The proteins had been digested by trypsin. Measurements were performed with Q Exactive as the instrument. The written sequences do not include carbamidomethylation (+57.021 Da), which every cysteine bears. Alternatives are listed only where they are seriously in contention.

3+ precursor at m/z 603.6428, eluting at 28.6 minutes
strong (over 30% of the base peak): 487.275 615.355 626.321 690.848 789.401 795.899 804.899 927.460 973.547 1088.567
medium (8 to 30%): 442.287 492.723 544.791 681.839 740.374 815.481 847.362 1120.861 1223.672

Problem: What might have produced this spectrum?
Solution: SIEVEYDGTSLKSQPR, 99%

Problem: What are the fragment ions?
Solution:
487.275 y9++
544.791 y10++
615.355 y5
626.321 y11++
681.839 y12-H2O++
690.848 y12++
740.374 y13++
795.899 y14-H2O++
804.899 y14++
815.481 y7
973.547 y9
1088.567 y10

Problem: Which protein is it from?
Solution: Jacalin-related lectin 5 (JAL5, Q9ZU23), residues 24 to 39 (shared; other genes: 3).